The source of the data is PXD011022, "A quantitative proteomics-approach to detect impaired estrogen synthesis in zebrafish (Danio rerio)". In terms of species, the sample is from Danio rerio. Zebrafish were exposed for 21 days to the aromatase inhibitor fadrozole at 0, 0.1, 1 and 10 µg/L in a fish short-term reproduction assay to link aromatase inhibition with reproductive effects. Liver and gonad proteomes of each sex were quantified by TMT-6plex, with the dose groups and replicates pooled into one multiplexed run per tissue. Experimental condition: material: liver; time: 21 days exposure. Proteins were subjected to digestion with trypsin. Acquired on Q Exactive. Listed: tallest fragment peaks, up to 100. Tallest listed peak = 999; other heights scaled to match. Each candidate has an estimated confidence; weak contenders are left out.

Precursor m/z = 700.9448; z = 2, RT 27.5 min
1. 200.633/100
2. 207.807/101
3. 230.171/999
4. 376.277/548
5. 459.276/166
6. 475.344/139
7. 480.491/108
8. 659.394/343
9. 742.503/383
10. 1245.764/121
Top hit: (tmt)-ATGISPGIVK(tmt) 90%
Mods: a TMT 6/10/11-plex tag on the N-terminus and a TMT 6/10/11-plex tag on K10 | Chemical formula: C58[13C]8H115N13[15N]2O17 | Calculated mass: 1399.8804 Da | Share of listed intensity explained: 86% | Bonds covered: 4 of 9 | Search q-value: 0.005 | From protein: Dehydrogenase/reductase SDR family member 11 (dhrs11b.2, F1QDB3) | Species: Danio rerio | Observed mass: 1399.875 Da | Order taken from the database: A1-G3, I4-S5, P6-I8
Assignments:
230.17  tag ion
376.28  y1
742.50  y5
659.39  b5
459.28  b3
475.34  y2